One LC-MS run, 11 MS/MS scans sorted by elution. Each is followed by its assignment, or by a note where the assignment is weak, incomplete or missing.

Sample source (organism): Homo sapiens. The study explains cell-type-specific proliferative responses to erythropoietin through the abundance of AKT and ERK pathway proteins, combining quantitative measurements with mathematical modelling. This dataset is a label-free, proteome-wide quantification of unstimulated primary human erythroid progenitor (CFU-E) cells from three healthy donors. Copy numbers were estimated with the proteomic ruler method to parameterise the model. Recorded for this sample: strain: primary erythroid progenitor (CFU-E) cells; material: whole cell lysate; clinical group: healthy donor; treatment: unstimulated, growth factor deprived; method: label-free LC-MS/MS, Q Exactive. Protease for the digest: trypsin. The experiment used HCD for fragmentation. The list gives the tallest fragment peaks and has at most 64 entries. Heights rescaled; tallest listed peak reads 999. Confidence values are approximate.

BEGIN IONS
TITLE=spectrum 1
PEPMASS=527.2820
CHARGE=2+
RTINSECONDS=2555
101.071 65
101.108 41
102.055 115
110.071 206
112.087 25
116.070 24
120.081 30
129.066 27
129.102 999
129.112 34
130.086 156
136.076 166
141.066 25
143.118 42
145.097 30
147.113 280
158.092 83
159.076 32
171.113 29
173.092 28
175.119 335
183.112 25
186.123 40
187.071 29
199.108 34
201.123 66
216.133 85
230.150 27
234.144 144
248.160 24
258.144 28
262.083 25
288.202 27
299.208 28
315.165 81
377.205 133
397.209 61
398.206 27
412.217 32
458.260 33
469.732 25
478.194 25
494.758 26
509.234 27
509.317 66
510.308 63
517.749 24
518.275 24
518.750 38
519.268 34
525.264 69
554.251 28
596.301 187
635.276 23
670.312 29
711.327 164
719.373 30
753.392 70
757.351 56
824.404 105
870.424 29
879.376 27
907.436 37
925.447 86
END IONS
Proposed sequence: KTLN(+0.98)AGAYSK, probability 0.99
Modified residues: deamidation on N4
Annotation: 147.113 y1, 234.144 y2, 397.209 y3, 525.264 y5, 596.301 y6, 711.327 y7, 824.404 y8, 925.447 y9, 230.150 b2, 458.260 b4, 907.436 b9, 129.102 y1-H2O, 130.086 y1-NH3, 216.133 y2-H2O, 101.108 a1, 518.275 precursor-H2O²⁺, 136.076 Imm-Y

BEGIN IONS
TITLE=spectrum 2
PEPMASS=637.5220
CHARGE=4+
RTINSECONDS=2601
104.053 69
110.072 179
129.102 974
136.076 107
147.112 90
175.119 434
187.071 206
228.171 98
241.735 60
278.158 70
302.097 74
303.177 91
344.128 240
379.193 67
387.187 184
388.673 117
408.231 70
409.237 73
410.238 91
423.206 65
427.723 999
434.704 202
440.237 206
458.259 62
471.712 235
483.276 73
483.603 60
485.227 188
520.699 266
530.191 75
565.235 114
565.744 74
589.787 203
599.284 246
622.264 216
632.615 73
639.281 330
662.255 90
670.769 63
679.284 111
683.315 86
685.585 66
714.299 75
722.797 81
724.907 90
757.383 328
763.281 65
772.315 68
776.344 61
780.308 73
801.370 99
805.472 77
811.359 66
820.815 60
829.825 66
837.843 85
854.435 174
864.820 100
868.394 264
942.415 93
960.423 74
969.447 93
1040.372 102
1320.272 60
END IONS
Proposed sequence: VKTEPMDADDSNNC(+57.02)TGQNEHQR with an M+1 precursor, probability 0.90
Modified residues: carbamidomethylation on C14
Annotation: 175.119 y1, 303.177 y2, 440.237 y3, 683.315 y5, 868.394 y7, 434.704 y7²⁺, 969.447 y8, 485.227 y8²⁺, 565.235 y9²⁺, 622.264 y10²⁺, 679.284 y11²⁺, 722.797 y12²⁺, 780.308 y13²⁺, 837.843 y14²⁺, 228.171 b2, 458.259 b4, 278.158 b5²⁺, 801.370 b7, 423.206 y3-NH3, 670.769 y11-NH3²⁺, 714.299 y12-NH3²⁺, 864.820 y15-NH3²⁺, 302.097 internal DAD, 344.128 internal PMD, 530.191 internal PMDAD, 104.053 Imm-M, 110.072 Imm-H

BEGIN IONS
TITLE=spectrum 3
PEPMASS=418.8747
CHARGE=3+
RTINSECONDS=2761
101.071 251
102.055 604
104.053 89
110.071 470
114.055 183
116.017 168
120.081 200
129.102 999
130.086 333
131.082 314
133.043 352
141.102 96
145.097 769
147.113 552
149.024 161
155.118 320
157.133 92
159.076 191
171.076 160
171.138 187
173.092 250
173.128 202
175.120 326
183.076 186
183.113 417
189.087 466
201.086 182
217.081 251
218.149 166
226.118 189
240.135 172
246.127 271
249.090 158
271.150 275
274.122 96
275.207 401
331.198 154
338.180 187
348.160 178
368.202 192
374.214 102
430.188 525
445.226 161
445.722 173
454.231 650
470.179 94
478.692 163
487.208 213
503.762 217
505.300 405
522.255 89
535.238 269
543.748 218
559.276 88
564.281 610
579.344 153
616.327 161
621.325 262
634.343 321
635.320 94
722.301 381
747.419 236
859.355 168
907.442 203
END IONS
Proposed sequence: M(+15.99)TVC(+57.02)LETEKK, probability 0.99
Modified residues: oxidation on M1 and carbamidomethylation on C4
Annotation: 147.113 y1, 275.207 y2, 505.300 y4, 634.343 y5, 747.419 y6, 374.214 y6²⁺, 907.442 y7, 454.231 y7²⁺, 503.762 y8²⁺, 249.090 b2, 348.160 b3, 129.102 y1-H2O, 130.086 y1-NH3, 616.327 y5-H2O, 445.226 y7-H2O²⁺, 445.722 y7-NH3²⁺, 102.055 Imm-E, 104.053 Imm-M, 133.043 Imm-C(cam)

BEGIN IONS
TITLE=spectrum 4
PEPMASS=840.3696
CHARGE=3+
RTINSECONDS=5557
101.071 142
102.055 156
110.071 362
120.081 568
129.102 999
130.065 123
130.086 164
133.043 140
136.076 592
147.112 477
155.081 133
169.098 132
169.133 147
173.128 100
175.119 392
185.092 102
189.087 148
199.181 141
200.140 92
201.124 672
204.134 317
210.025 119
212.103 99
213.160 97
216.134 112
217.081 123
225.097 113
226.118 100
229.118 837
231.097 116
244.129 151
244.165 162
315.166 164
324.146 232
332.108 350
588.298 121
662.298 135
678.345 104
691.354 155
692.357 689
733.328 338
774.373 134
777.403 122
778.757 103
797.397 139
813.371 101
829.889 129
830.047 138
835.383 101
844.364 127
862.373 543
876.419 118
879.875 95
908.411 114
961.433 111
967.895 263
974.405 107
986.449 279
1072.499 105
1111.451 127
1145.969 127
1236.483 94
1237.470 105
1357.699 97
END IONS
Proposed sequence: VEYASKVDENFDC(+57.02)VEADDVEGK with an M+1 precursor, probability 0.65 or VEYASKVDEN(+0.98)FDC(+57.02)VEADDVEGK, probability 0.20
Annotation (first sequence): 147.112 y1, 204.134 y2, 662.298 y6, 733.328 y7, 862.373 y8, 961.433 y9, 1236.483 y11, 229.118 b2, 678.345 b6, 777.403 b7, 129.102 y1-H2O, 130.086 y1-NH3, 315.166 y3-H2O, 844.364 y8-H2O, 201.124 a2, 102.055 Imm-E, 120.081 Imm-F, 133.043 Imm-C(cam), 136.076 Imm-Y

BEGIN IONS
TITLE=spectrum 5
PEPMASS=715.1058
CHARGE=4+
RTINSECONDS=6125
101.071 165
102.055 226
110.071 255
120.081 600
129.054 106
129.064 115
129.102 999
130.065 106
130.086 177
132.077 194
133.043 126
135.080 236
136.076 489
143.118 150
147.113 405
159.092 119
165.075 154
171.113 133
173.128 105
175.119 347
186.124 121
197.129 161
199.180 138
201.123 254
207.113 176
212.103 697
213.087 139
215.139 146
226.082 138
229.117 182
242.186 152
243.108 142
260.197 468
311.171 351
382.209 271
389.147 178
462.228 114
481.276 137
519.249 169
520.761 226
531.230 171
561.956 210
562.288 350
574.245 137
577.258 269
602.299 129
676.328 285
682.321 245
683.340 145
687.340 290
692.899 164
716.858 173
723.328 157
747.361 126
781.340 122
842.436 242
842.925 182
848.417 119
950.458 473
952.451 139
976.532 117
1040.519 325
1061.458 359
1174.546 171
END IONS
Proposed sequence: IDC(+57.02)VSKNEDIPNVAVYPHNGM(+15.99)IDLK, probability 0.90
Modified residues: carbamidomethylation on C3 and oxidation on M21
Annotation: 147.113 y1, 260.197 y2, 1040.519 y9, 520.761 y9²⁺, 602.299 y10²⁺, 687.340 y12²⁺, 842.436 y15²⁺, 561.956 y15³⁺, 229.117 b2, 389.147 b3, 1061.458 b9, 531.230 b9²⁺, 1174.546 b10, 129.102 y1-H2O, 130.086 y1-NH3, 242.186 y2-H2O, 201.123 a2, 311.171 internal PNV, 382.209 internal PNVA, 481.276 internal PNVAV, 102.055 Imm-E, 110.071 Imm-H, 133.043 Imm-C(cam), 136.076 Imm-Y, 562.288 y15³⁺ isotope

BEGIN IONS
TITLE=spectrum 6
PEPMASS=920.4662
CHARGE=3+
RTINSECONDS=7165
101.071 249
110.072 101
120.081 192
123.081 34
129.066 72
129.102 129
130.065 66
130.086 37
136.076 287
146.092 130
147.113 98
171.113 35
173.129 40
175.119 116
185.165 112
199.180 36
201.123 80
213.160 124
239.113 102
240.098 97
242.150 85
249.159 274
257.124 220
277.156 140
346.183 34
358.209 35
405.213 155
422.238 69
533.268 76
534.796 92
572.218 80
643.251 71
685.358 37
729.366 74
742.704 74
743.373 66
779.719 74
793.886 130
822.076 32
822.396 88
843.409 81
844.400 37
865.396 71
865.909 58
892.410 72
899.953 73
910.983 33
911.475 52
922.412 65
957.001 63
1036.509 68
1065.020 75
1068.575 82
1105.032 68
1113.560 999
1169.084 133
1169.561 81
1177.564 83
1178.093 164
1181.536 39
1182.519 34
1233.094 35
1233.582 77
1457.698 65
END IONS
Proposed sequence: YLQQPGC(+57.02)LLVGTNMDNRLPLENGR with an M+1 precursor, probability 0.90
Modified residues: carbamidomethylation on C7
Annotation: 175.119 y1, 346.183 y3, 685.358 y6, 1068.575 y9, 534.796 y9²⁺, 793.886 y14²⁺, 843.409 y15²⁺, 899.953 y16²⁺, 1036.509 y18²⁺, 1065.020 y19²⁺, 1113.560 y20²⁺, 1177.564 y21²⁺, 277.156 b2, 405.213 b3, 533.268 b4, 1105.032 y20-NH3²⁺, 1169.084 y21-NH3²⁺, 1233.094 y22-NH3²⁺, 249.159 a2, 185.165 internal LV-CO, 213.160 internal LV, 242.150 internal LQ, 257.124 internal QQ, 101.071 Imm-Q, 136.076 Imm-Y

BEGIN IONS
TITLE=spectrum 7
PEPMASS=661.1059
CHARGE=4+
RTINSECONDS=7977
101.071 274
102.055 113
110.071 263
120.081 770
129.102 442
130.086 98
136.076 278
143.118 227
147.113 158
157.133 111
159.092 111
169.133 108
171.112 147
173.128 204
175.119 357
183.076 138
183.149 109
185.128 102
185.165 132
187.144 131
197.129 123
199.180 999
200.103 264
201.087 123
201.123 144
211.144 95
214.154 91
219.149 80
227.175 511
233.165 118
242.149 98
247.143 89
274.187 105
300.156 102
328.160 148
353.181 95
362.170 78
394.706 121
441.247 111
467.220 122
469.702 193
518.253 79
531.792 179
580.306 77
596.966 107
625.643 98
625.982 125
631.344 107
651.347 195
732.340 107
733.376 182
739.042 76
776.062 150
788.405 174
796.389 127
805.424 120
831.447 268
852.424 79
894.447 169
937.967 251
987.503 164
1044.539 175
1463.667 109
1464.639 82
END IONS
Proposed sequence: LLAQQLVSPVKWEQTMHAIYER with an M+1 precursor, probability 0.90
Modified residues: none
Annotation: 175.119 y1, 467.220 y3, 580.306 y4, 651.347 y5, 788.405 y6, 394.706 y6²⁺, 1463.667 y11, 732.340 y11²⁺, 796.389 y12²⁺, 894.447 y14²⁺, 937.967 y15²⁺, 625.643 y15³⁺, 987.503 y16²⁺, 739.042 y18³⁺, 805.424 y20³⁺, 227.175 b2, 199.180 a2, 328.160 internal AQQ, 441.247 internal LAQQ, 101.071 Imm-Q, 102.055 Imm-E, 110.071 Imm-H, 136.076 Imm-Y, 159.092 Imm-W, 625.982 y15³⁺ isotope

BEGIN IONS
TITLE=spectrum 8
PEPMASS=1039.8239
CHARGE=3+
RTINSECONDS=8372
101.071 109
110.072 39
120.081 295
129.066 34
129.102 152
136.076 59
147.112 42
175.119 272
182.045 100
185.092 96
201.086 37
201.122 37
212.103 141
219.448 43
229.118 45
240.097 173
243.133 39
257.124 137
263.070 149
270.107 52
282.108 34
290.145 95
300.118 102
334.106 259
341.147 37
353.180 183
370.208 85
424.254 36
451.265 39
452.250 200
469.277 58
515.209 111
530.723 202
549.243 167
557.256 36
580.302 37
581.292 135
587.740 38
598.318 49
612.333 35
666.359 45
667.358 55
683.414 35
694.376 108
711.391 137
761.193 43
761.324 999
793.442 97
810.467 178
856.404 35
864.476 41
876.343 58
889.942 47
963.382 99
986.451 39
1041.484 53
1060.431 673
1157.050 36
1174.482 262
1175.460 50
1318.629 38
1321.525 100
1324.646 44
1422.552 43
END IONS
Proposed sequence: QQLVELVAEQADLEQTFNPSDPDC(+57.02)VDR with an M+1 precursor, probability 0.90
Modified residues: carbamidomethylation on C24
Annotation: 175.119 y1, 290.145 y2, 549.243 y4, 761.324 y6, 876.343 y7, 963.382 y8, 1060.431 y9, 530.723 y9²⁺, 1174.482 y10, 587.740 y10²⁺, 257.124 b2, 370.208 b3, 469.277 b4, 598.318 b5, 810.467 b7, 240.097 b2-NH3, 353.180 b3-NH3, 451.265 b4-H2O, 452.250 b4-NH3, 580.302 b5-H2O, 581.292 b5-NH3, 694.376 b6-NH3, 793.442 b7-NH3, 864.476 b8-NH3, 101.071 a1, 185.092 internal PS, 201.086 internal AE, 201.122 internal VE-CO, 212.103 internal NP, 229.118 internal VE, 243.133 internal EL, 282.108 internal PSD-H2O, 300.118 internal PSD, 120.081 Imm-F

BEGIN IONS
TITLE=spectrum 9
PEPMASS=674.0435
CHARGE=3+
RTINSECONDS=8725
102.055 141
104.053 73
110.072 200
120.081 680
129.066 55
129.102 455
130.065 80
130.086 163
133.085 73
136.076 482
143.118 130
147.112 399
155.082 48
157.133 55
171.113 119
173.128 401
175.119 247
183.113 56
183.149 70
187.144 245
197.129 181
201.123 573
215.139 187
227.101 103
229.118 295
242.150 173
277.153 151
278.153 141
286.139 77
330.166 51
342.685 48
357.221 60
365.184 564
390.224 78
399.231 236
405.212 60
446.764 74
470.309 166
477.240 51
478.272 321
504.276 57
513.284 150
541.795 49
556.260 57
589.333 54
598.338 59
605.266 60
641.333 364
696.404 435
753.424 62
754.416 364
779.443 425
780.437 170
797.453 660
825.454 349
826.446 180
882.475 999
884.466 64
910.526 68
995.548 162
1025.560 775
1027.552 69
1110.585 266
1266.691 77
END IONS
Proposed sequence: SIRLPETIDLGALYLSMK, probability 0.99
Modified residues: none
Annotation: 147.112 y1, 278.153 y2, 365.184 y3, 478.272 y4, 641.333 y5, 754.416 y6, 825.454 y7, 882.475 y8, 995.548 y9, 1110.585 y10, 201.123 b2, 357.221 b3, 470.309 b4, 696.404 b6, 797.453 b7, 399.231 b7²⁺, 910.526 b8, 1025.560 b9, 513.284 b9²⁺, 598.338 b11²⁺, 1266.691 b12, 129.102 y1-H2O, 130.086 y1-NH3, 183.113 b2-H2O, 779.443 b7-H2O, 390.224 b7-H2O²⁺, 446.764 b8-H2O²⁺, 504.276 b9-H2O²⁺, 589.333 b11-H2O²⁺, 173.128 a2, 129.066 internal GA, 143.118 internal LG-CO, 171.113 internal LG, 187.144 internal TI-CO, 197.129 internal TI-H2O, 215.139 internal TI, 227.101 internal PE, 229.118 internal ID, 242.150 internal LGA, 277.153 internal LY, 286.139 internal DLG, 330.166 internal TID, 405.212 internal GALY, 556.260 internal PETID, 102.055 Imm-E, 104.053 Imm-M, 136.076 Imm-Y

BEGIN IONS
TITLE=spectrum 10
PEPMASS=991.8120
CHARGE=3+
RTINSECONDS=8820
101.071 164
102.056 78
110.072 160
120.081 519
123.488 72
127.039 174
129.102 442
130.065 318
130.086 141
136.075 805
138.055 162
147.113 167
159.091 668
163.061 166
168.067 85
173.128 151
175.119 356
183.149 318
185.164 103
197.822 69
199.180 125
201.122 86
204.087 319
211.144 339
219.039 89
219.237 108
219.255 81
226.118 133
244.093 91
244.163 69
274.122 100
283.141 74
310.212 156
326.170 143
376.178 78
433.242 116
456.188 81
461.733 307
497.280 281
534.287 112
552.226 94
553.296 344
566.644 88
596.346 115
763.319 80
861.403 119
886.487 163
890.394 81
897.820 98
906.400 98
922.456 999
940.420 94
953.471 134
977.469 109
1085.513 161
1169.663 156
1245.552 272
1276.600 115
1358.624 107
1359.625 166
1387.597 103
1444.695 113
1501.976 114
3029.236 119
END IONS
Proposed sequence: NEPLVLEGGYENWLLC(+57.02)YPQYTTNAK with an M+1 precursor, probability 0.90
Modified residues: carbamidomethylation on C16
Annotation: 147.113 y1, 433.242 y4, 534.287 y5, 922.456 y8, 461.733 y8²⁺, 1085.513 y9, 1245.552 y10, 1358.624 y11, 244.093 b2, 553.296 b5, 129.102 y1-H2O, 130.086 y1-NH3, 201.122 y2-NH3, 310.212 internal PLV, 101.071 Imm-Q, 102.056 Imm-E, 136.075 Imm-Y, 159.091 Imm-W, 1359.625 y11 isotope

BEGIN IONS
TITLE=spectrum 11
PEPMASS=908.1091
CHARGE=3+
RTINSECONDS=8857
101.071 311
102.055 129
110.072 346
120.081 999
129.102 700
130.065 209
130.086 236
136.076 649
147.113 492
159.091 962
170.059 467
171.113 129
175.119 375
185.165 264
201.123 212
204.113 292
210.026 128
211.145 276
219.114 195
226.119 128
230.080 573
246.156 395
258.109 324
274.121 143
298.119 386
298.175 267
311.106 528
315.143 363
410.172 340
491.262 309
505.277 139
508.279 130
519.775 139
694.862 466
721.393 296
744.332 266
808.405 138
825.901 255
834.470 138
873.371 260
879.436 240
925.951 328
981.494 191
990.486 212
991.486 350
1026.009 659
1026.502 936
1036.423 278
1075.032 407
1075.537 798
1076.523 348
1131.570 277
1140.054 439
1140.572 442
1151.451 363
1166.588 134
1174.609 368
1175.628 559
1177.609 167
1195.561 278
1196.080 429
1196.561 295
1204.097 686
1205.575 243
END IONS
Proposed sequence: WQQEVAETVFDTINAETDRLEAR with an M+1 precursor, probability 0.90
Modified residues: none
Annotation: 175.119 y1, 246.156 y2, 694.862 y12²⁺, 825.901 y14²⁺, 925.951 y16²⁺, 990.486 y17²⁺, 1026.009 y18²⁺, 1075.537 y19²⁺, 1140.054 y20²⁺, 1204.097 y21²⁺, 315.143 b2, 981.494 y17-H2O²⁺, 1131.570 y20-NH3²⁺, 1195.561 y21-NH3²⁺, 298.119 b2-NH3, 101.071 Imm-Q, 102.055 Imm-E, 120.081 Imm-F, 159.091 Imm-W, 1026.502 y18²⁺ isotope